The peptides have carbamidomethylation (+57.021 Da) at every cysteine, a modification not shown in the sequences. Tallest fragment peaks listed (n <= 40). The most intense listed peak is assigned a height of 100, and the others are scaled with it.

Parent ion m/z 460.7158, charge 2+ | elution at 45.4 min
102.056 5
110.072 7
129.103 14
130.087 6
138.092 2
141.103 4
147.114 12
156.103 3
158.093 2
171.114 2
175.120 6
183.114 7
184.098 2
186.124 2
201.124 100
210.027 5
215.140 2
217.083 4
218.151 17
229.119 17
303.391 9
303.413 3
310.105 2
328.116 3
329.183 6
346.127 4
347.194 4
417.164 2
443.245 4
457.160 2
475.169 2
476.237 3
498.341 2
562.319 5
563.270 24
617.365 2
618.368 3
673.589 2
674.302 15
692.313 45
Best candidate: DLESEEAK
Match confidence: confident
PTMs: none
Elemental formula: C37H61N9O18
Calculated monoisotopic mass: 919.4135 Da
Mass error: +3.9 ppm
Intensity explained: 78%
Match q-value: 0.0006
Species: Drosophila melanogaster
Assignments:
- 201.124: a2+
- 692.313: y6+
- 563.270: y5+
- 229.119: b2+
- 218.151: y2+
- 674.302: y6-H2O+
- 129.103: y1-H2O+
- 147.114: y1+
- 329.183: y3-H2O+
- 130.087: y1-NH3+
- 102.056: E immonium
- 347.194: y3+
- 346.127: internal-ESE
- 217.083: internal-ES
- 328.116: internal-ESE-H2O
- 476.237: y4+
- 475.169: internal-ESEE
- 417.164: internal-SEEA

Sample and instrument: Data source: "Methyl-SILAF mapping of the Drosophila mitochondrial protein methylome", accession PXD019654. Species of origin: Drosophila melanogaster. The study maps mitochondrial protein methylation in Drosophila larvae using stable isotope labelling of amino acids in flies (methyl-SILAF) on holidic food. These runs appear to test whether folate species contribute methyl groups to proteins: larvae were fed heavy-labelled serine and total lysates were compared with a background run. Digestion of the proteins employed trypsin. Ions fragmented via HCD.